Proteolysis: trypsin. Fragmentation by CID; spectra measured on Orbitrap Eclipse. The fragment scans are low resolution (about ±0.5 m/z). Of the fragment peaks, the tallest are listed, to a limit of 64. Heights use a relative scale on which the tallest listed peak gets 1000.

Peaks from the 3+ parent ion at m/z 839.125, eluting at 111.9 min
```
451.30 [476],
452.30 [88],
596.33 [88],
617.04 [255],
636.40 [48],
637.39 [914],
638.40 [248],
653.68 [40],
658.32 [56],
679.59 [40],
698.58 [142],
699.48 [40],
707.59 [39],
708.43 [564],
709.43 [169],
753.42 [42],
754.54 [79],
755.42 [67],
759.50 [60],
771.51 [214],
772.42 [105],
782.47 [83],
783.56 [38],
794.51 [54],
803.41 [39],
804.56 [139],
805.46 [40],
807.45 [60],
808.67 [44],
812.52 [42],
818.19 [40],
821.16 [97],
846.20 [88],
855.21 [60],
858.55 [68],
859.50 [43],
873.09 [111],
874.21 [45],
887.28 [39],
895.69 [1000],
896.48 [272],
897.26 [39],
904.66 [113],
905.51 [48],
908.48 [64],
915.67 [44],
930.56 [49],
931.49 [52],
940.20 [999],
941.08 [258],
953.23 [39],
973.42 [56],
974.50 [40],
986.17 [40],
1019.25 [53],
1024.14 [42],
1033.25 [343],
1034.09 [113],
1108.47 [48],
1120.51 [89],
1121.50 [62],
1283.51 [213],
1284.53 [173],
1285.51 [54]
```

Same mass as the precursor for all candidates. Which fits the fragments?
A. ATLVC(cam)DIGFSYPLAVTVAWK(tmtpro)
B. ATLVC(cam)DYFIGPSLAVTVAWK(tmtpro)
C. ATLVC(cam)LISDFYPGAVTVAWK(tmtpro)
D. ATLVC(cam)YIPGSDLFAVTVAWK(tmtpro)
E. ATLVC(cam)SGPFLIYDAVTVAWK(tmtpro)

C
b and y ions matched: 7 for A, 7 for B, 15 for C, 8 for D and 6 for E.

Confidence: 99%
Ions assigned: y1 (451.30); y1 iso1 (452.30); y9(2+) (617.04); y2 (637.39); y2 iso1 (638.40); b6 (658.32); y10(2+) (698.58); y3 (708.43); y3 iso1 (709.43); b7-18 (753.42); b7 (771.51); b7 iso1 (772.42); b15(2+) (804.56); y4 (807.45); b16-18(2+) (846.20); b8 (858.55); b8 iso1 (859.50); y13(2+) (873.09); b17-18(2+) (895.69); b17(2+) (904.66); y5 (908.48); b18(2+) (940.20); b9 (973.42); b9 iso1 (974.50); y15(2+) (986.17); b19(2+) (1033.25); b10 (1120.51); b10 iso1 (1121.50); b11 (1283.51); b11 iso1 (1284.53)